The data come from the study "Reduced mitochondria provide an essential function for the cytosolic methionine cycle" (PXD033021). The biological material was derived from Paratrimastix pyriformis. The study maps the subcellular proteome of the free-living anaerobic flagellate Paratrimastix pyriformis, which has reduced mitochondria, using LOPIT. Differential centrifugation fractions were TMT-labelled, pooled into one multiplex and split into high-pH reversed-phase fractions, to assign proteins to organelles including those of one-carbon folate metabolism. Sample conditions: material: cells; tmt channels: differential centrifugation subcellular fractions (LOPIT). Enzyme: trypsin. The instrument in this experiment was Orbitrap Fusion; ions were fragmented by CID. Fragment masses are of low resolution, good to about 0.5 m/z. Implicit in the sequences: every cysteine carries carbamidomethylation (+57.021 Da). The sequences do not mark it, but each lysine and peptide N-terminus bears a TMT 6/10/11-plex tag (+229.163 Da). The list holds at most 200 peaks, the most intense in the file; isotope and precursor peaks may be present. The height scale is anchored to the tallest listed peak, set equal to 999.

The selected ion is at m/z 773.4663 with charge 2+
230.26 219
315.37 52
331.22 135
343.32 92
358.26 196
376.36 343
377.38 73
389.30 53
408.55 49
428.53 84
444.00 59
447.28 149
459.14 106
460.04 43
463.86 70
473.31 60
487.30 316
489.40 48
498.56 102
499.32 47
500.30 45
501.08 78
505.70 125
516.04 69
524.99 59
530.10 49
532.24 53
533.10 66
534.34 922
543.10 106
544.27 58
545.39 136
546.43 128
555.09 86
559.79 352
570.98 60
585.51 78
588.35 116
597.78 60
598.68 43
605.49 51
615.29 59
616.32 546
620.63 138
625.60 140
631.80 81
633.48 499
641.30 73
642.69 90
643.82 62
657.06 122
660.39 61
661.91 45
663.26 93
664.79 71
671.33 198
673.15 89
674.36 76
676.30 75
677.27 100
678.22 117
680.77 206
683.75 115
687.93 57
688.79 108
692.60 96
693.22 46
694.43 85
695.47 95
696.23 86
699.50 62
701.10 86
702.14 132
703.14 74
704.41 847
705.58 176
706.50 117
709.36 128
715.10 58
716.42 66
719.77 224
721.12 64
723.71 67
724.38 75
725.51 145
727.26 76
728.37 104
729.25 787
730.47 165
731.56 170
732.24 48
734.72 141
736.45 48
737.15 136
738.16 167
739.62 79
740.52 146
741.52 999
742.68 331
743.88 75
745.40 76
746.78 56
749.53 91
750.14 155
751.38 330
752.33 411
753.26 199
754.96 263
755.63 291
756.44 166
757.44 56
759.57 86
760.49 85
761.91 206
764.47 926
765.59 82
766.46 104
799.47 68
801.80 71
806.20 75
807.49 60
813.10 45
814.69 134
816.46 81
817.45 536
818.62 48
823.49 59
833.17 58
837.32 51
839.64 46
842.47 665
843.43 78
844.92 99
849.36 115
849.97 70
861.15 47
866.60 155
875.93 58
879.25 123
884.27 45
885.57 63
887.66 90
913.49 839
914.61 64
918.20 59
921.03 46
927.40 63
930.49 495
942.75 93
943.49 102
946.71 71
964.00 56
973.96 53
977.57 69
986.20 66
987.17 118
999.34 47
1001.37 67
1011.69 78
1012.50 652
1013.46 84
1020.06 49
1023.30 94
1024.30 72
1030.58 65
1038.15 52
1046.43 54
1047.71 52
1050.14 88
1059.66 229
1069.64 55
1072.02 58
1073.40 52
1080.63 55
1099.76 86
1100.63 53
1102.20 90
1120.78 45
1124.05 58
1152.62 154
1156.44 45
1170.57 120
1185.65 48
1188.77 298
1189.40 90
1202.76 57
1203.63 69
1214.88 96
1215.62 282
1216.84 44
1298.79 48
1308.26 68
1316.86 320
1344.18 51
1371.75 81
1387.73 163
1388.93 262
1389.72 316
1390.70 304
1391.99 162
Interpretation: QEELIAVSAK
Confidence: very strong, 99%
Other contenders: -
Formula: C63[13C]8H122N14[15N]2O21
Calculated mass: 1544.9180 Da
Error: +0.1 ppm
Explained intensity: 37%
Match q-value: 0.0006
Species: Paratrimastix pyriformis
Observed mass: 1544.918 Da
Fragment matches: prec-H2O++ 764.47, y3 534.34, y5 704.41, b6 913.49, b4 729.25, b5 842.47, b7 1012.50, b3 616.32, y6 817.45, y4 633.48, y7 930.49, y1 376.36, b2 487.30, y9 1188.77, y8 1059.66, b1 358.26, y5 13C 705.58, b9-H2O 1152.62, y2 447.28, b9 1170.57, a3 588.35, a2 459.14, b8 1099.76, b7 13C 1013.46, b5 13C 843.43, y1 13C 377.38, y6-H2O 799.47, b6 13C 914.61, b8 13C 1100.63, y6 13C 818.62